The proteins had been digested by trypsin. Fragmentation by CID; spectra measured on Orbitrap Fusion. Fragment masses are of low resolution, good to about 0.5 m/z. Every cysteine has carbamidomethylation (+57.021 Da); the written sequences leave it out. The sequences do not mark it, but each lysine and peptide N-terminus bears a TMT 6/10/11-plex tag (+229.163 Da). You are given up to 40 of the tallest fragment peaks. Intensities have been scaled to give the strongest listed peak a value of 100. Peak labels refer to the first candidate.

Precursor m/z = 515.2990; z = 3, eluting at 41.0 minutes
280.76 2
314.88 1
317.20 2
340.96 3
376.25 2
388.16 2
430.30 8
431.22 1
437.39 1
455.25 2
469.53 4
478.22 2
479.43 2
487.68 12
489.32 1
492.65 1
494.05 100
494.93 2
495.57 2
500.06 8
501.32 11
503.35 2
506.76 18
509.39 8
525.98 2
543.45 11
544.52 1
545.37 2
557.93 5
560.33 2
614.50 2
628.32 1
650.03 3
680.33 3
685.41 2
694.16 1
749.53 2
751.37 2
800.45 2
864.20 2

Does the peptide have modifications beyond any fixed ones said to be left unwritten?
Yes, the following: oxidation on M5.

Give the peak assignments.
317.20  y3+
340.96  y6++
376.25  y7++
430.30  y4+
431.22  y4+ iso1
501.32  b7++
509.39  precursor-H2O+++
543.45  y5+
544.52  y5+ iso1
557.93  b8++
614.50  b9++
650.03  b10++
680.33  y6+

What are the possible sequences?
1) TTITM(ox)AHLLAAR (prob. 0.99)